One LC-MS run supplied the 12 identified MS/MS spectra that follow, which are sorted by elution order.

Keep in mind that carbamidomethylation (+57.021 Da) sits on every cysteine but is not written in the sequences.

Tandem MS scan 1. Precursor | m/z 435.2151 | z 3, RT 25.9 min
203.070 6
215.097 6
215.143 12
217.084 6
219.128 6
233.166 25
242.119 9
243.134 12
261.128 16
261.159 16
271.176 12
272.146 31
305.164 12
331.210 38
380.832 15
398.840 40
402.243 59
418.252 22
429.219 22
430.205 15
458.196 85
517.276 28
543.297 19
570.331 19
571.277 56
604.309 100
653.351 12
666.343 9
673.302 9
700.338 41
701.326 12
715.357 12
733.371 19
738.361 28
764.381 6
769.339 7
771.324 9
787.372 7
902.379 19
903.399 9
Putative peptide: DRGELESDAGVR (confidence 0.99)
Modifications: none; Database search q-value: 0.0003
Fragment matches:
203.070 6 ?
215.097 6 ?
215.143 12 ?
217.084 6 internal ES
219.128 6 ?
233.166 25 ?
242.119 9 ?
243.134 12 internal EL
261.128 16 ?
261.159 16 ?
271.176 12 ?
272.146 31 ?
305.164 12 ?
331.210 38 y3
380.832 15 ?
398.840 40 ?
402.243 59 y4
418.252 22 ?
429.219 22 ?
430.205 15 a4
458.196 85 b4
517.276 28 y5
543.297 19 ?
570.331 19 ?
571.277 56 b5
604.309 100 y6
653.351 12 ?
666.343 9 ?
673.302 9 ?
700.338 41 b6
701.326 12 ?
715.357 12 ?
733.371 19 ?
738.361 28 ?
764.381 6 ?
769.339 7 b7-H2O
771.324 9 ?
787.372 7 b7
902.379 19 b8
903.399 9 ?

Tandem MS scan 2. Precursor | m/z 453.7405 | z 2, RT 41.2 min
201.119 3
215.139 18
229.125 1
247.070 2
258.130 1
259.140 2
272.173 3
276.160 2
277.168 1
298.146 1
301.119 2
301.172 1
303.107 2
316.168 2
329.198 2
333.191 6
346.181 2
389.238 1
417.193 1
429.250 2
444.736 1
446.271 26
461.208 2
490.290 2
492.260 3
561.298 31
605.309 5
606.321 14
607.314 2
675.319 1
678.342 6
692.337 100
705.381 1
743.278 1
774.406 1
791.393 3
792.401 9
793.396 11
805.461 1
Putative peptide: TLMDIGTR (confidence 0.99)
Modifications: none; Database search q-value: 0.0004
Fragment matches:
201.119 3 ?
215.139 18 b2
229.125 1 ?
247.070 2 ?
258.130 1 ?
259.140 2 y2-NH3
272.173 3 ?
276.160 2 ?
277.168 1 ?
298.146 1 ?
301.119 2 ?
301.172 1 ?
303.107 2 ?
316.168 2 y3-NH3
329.198 2 ?
333.191 6 y3
346.181 2 b3
389.238 1 ?
417.193 1 ?
429.250 2 y4-NH3
444.736 1 precursor-H2O++
446.271 26 y4
461.208 2 b4
490.290 2 ?
492.260 3 ?
561.298 31 y5
605.309 5 ?
606.321 14 ?
607.314 2 ?
675.319 1 y6-NH3
678.342 6 ?
692.337 100 y6
705.381 1 ?
743.278 1 ?
774.406 1 ?
791.393 3 ?
792.401 9 ?
793.396 11 ?
805.461 1 ?

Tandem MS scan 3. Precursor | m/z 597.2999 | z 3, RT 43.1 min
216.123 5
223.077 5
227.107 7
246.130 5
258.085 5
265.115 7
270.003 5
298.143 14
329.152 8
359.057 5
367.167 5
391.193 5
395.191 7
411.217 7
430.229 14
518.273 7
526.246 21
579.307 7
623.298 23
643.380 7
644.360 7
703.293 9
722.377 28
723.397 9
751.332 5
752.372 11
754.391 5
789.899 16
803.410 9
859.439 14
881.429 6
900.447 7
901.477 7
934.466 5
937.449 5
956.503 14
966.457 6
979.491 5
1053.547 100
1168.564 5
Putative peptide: NPPEAIDPPHSSIYPR (confidence 0.90)
Modifications: none; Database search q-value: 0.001
Fragment matches:
216.123 5 ?
223.077 5 ?
227.107 7 ?
246.130 5 ?
258.085 5 ?
265.115 7 ?
270.003 5 ?
298.143 14 ?
329.152 8 ?
359.057 5 ?
367.167 5 ?
391.193 5 ?
395.191 7 internal PPEA
411.217 7 ?
430.229 14 y7++
518.273 7 y9-H2O++
526.246 21 b10-NH3++
579.307 7 ?
623.298 23 ?
643.380 7 ?
644.360 7 ?
703.293 9 ?
722.377 28 y6
723.397 9 ?
751.332 5 ?
752.372 11 ?
754.391 5 ?
789.899 16 y14++
803.410 9 ?
859.439 14 y7
881.429 6 ?
900.447 7 ?
901.477 7 ?
934.466 5 ?
937.449 5 ?
956.503 14 y8
966.457 6 ?
979.491 5 ?
1053.547 100 y9
1168.564 5 y10

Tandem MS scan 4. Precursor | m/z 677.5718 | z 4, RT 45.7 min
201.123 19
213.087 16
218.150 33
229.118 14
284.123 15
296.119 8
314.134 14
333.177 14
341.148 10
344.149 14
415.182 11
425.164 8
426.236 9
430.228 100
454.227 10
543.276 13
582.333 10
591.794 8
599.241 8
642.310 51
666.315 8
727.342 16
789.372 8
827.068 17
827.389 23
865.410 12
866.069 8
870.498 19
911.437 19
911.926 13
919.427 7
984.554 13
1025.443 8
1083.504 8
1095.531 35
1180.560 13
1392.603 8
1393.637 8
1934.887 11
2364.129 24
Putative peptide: IDDPTDTKPEGWEKPENIPDPDAK (confidence 0.90)
Modifications: none; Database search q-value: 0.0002
Fragment matches:
201.123 19 a2
213.087 16 internal DP
218.150 33 y2
229.118 14 b2
284.123 15 internal PEG
296.119 8 ?
314.134 14 internal DPT
333.177 14 y3
341.148 10 internal PEN
344.149 14 b3
415.182 11 internal PTDT
425.164 8 internal PDPD
426.236 9 ?
430.228 100 y4
454.227 10 internal PENI
543.276 13 internal PTDTK
582.333 10 ?
591.794 8 y21++++
599.241 8 ?
642.310 51 y6
666.315 8 ?
727.342 16 internal PEGWEK
789.372 8 ?
827.068 17 y22+++
827.389 23 ?
865.410 12 y23+++
866.069 8 ?
870.498 19 ?
911.437 19 y16++
911.926 13 ?
919.427 7 ?
984.554 13 ?
1025.443 8 ?
1083.504 8 ?
1095.531 35 y10
1180.560 13 ?
1392.603 8 ?
1393.637 8 ?
1934.887 11 b17-H2O
2364.129 24 y21

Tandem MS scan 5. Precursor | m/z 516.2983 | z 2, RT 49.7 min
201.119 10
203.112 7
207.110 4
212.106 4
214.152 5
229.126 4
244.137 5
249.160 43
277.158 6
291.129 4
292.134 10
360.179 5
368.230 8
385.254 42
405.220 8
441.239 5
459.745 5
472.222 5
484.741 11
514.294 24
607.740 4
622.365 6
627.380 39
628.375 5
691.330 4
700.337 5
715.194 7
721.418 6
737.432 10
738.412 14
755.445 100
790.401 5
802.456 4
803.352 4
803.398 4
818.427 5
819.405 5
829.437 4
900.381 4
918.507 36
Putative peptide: IYQLEPLR (confidence 0.99)
Modifications: none; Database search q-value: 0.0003
Fragment matches:
201.119 10 ?
203.112 7 ?
207.110 4 ?
212.106 4 ?
214.152 5 ?
229.126 4 ?
244.137 5 ?
249.160 43 a2
277.158 6 b2
291.129 4 ?
292.134 10 ?
360.179 5 ?
368.230 8 y3-NH3
385.254 42 y3
405.220 8 b3
441.239 5 ?
459.745 5 ?
472.222 5 ?
484.741 11 ?
514.294 24 y4
607.740 4 ?
622.365 6 ?
627.380 39 y5
628.375 5 ?
691.330 4 ?
700.337 5 ?
715.194 7 ?
721.418 6 ?
737.432 10 y6-H2O
738.412 14 y6-NH3
755.445 100 y6
790.401 5 ?
802.456 4 ?
803.352 4 ?
803.398 4 ?
818.427 5 ?
819.405 5 ?
829.437 4 ?
900.381 4 ?
918.507 36 y7

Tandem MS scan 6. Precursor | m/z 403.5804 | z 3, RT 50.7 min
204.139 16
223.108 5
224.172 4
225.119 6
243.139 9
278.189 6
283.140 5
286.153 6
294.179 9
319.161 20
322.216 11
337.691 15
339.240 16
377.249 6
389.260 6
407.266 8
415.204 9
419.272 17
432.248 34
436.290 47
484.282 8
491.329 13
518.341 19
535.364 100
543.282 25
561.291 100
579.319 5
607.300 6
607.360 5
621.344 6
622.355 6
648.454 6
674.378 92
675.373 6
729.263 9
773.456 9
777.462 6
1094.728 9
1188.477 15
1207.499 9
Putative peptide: KLPPVLELDGK (confidence 0.99)
Modifications: none; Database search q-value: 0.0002
Fragment matches:
204.139 16 y2
223.108 5 ?
224.172 4 b2-H2O
225.119 6 ?
243.139 9 ?
278.189 6 ?
283.140 5 ?
286.153 6 ?
294.179 9 ?
319.161 20 y3
322.216 11 b3-NH3
337.691 15 y6++
339.240 16 b3
377.249 6 ?
389.260 6 ?
407.266 8 internal LPPV
415.204 9 ?
419.272 17 b4-NH3
432.248 34 y4
436.290 47 b4
484.282 8 y9++
491.329 13 ?
518.341 19 b5-NH3
535.364 100 b5
543.282 25 y5-H2O
561.291 100 y5
579.319 5 ?
607.300 6 ?
607.360 5 ?
621.344 6 ?
622.355 6 ?
648.454 6 b6
674.378 92 y6
675.373 6 ?
729.263 9 ?
773.456 9 y7
777.462 6 ?
1094.728 9 ?
1188.477 15 ?
1207.499 9 ?

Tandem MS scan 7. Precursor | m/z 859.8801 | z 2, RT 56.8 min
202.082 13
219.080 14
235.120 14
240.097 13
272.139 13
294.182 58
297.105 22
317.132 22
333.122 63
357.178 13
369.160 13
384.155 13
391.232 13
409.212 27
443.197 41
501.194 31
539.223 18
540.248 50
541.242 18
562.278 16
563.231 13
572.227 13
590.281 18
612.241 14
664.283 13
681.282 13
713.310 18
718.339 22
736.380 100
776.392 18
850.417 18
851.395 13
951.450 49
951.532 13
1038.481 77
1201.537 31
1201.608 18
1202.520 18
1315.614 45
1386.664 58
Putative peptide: NSMANYSTNPVMDFK (confidence 0.99)
Modifications: none; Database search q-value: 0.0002
Fragment matches:
202.082 13 b2
219.080 14 internal SM
235.120 14 ?
240.097 13 ?
272.139 13 ?
294.182 58 y2
297.105 22 ?
317.132 22 ?
333.122 63 b3
357.178 13 ?
369.160 13 ?
384.155 13 ?
391.232 13 ?
409.212 27 y3
443.197 41 internal PVMD
501.194 31 ?
539.223 18 ?
540.248 50 y4
541.242 18 ?
562.278 16 ?
563.231 13 ?
572.227 13 ?
590.281 18 ?
612.241 14 ?
664.283 13 ?
681.282 13 ?
713.310 18 ?
718.339 22 ?
736.380 100 y6
776.392 18 ?
850.417 18 y7
851.395 13 ?
951.450 49 y8
951.532 13 ?
1038.481 77 y9
1201.537 31 y10
1201.608 18 ?
1202.520 18 ?
1315.614 45 y11
1386.664 58 ?

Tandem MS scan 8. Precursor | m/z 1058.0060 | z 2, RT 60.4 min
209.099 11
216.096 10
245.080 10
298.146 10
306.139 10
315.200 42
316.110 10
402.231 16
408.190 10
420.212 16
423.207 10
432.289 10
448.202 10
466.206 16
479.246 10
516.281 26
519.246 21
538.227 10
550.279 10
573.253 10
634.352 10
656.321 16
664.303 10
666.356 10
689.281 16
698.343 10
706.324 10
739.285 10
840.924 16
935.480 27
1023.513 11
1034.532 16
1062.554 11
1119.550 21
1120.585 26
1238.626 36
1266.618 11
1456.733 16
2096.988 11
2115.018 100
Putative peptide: YVGDRDASVVGFFADGGSPAK (confidence 0.90)
Modifications: none; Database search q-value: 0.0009
Fragment matches:
209.099 11 ?
216.096 10 ?
245.080 10 ?
298.146 10 ?
306.139 10 ?
315.200 42 y3
316.110 10 ?
402.231 16 ?
408.190 10 ?
420.212 16 ?
423.207 10 internal GFFA
432.289 10 ?
448.202 10 ?
466.206 16 ?
479.246 10 ?
516.281 26 y6
519.246 21 ?
538.227 10 ?
550.279 10 ?
573.253 10 ?
634.352 10 ?
656.321 16 ?
664.303 10 ?
666.356 10 ?
689.281 16 ?
698.343 10 b13-H2O++
706.324 10 b6
739.285 10 ?
840.924 16 y17++
935.480 27 ?
1023.513 11 ?
1034.532 16 ?
1062.554 11 ?
1119.550 21 b11
1120.585 26 ?
1238.626 36 a12
1266.618 11 b12
1456.733 16 ?
2096.988 11 ?
2115.018 100 precursor

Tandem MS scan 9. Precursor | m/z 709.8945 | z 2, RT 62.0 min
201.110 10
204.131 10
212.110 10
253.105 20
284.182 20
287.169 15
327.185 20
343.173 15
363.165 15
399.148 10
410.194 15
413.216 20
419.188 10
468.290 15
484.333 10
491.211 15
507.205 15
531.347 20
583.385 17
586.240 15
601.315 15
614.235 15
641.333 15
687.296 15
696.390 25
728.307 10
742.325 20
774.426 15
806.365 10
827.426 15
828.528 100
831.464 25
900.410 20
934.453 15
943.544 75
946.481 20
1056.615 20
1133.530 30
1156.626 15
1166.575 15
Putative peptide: YAQLDPSLGLITK (confidence 0.90)
Modifications: none; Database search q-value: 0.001
Fragment matches:
201.110 10 ?
204.131 10 ?
212.110 10 ?
253.105 20 ?
284.182 20 ?
287.169 15 ?
327.185 20 ?
343.173 15 ?
363.165 15 b3
399.148 10 ?
410.194 15 ?
413.216 20 ?
419.188 10 ?
468.290 15 ?
484.333 10 ?
491.211 15 ?
507.205 15 ?
531.347 20 y5
583.385 17 ?
586.240 15 ?
601.315 15 ?
614.235 15 ?
641.333 15 ?
687.296 15 ?
696.390 25 ?
728.307 10 ?
742.325 20 ?
774.426 15 ?
806.365 10 ?
827.426 15 ?
828.528 100 ?
831.464 25 ?
900.410 20 ?
934.453 15 ?
943.544 75 y9
946.481 20 ?
1056.615 20 y10
1133.530 30 ?
1156.626 15 ?
1166.575 15 ?

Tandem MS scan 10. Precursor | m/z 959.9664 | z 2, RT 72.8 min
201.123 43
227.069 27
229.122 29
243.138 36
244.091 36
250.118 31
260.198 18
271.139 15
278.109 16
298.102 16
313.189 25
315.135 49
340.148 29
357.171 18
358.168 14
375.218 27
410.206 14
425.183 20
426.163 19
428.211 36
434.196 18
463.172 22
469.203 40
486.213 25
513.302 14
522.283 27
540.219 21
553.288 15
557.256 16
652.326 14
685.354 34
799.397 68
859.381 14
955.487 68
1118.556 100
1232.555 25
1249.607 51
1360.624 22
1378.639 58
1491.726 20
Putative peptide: IAQDLEMYGVNYFDIK (confidence 0.99)
Modifications: none; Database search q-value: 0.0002
Fragment matches:
201.123 43 ?
227.069 27 ?
229.122 29 ?
243.138 36 ?
244.091 36 internal QD
250.118 31 ?
260.198 18 y2
271.139 15 internal GVN
278.109 16 ?
298.102 16 ?
313.189 25 b3
315.135 49 ?
340.148 29 ?
357.171 18 ?
358.168 14 ?
375.218 27 y3
410.206 14 b4-H2O
425.183 20 internal NYF
426.163 19 internal YFD
428.211 36 b4
434.196 18 ?
463.172 22 ?
469.203 40 ?
486.213 25 ?
513.302 14 ?
522.283 27 y4
540.219 21 ?
553.288 15 ?
557.256 16 ?
652.326 14 b6-H2O
685.354 34 y5
799.397 68 y6
859.381 14 y14-NH3++
955.487 68 y8
1118.556 100 y9
1232.555 25 y10-NH3
1249.607 51 y10
1360.624 22 y11-H2O
1378.639 58 y11
1491.726 20 y12

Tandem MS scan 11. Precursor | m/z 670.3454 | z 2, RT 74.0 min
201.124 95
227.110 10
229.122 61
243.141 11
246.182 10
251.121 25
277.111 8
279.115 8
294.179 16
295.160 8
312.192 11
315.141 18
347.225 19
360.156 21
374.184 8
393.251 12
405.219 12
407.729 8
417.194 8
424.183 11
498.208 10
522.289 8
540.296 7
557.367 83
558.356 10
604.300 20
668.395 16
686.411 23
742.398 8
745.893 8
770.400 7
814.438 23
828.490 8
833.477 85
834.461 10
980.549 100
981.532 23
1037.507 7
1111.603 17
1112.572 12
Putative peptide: DLMFFEPITVK (confidence 0.90)
Modifications: none; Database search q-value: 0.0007
Fragment matches:
201.124 95 a2
227.110 10 ?
229.122 61 b2
243.141 11 ?
246.182 10 y2
251.121 25 internal MF-CO
277.111 8 ?
279.115 8 internal MF
294.179 16 ?
295.160 8 ?
312.192 11 internal PIT
315.141 18 ?
347.225 19 y3
360.156 21 b3
374.184 8 ?
393.251 12 ?
405.219 12 ?
407.729 8 ?
417.194 8 ?
424.183 11 ?
498.208 10 ?
522.289 8 ?
540.296 7 ?
557.367 83 y5
558.356 10 ?
604.300 20 ?
668.395 16 y6-H2O
686.411 23 y6
742.398 8 ?
745.893 8 ?
770.400 7 ?
814.438 23 ?
828.490 8 ?
833.477 85 y7
834.461 10 ?
980.549 100 y8
981.532 23 ?
1037.507 7 ?
1111.603 17 y9
1112.572 12 ?

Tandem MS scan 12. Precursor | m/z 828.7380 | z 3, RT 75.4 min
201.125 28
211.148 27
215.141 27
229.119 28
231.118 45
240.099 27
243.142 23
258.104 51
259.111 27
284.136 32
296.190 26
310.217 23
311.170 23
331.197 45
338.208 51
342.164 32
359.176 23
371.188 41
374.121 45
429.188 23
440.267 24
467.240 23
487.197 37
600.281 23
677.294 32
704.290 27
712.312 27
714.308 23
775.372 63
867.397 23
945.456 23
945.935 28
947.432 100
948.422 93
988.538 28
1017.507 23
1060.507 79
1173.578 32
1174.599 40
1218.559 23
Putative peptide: (pyro)-QIIEQMVIDEELLGDGHSYSPK (confidence 0.90)
Modifications: cyclisation to pyroglutamate on the N-terminus; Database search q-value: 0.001
Fragment matches:
201.125 28 ?
211.148 27 ?
215.141 27 ?
229.119 28 ?
231.118 45 ?
240.099 27 ?
243.142 23 ?
258.104 51 ?
259.111 27 ?
284.136 32 ?
296.190 26 ?
310.217 23 a3
311.170 23 ?
331.197 45 y3
338.208 51 b3
342.164 32 ?
359.176 23 internal QMV
371.188 41 ?
374.121 45 internal DEE
429.188 23 ?
440.267 24 ?
467.240 23 ?
487.197 37 ?
600.281 23 ?
677.294 32 ?
704.290 27 ?
712.312 27 ?
714.308 23 ?
775.372 63 y7
867.397 23 ?
945.456 23 y17++
945.935 28 ?
947.432 100 y9
948.422 93 ?
988.538 28 ?
1017.507 23 ?
1060.507 79 y10
1173.578 32 y11
1174.599 40 ?
1218.559 23 ?

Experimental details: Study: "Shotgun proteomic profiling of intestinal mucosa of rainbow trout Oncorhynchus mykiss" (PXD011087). Organism of origin: Oncorhynchus mykiss. Sample details: material: posterior intestinal mucosa; treatment: Yersinia ruckeri biotype 2 (A7959-11) bath exposure; time: 3 days post exposure; extract: FASP tryptic digest. Cleaved with trypsin. What were the spectra measured on? TripleTOF 5600.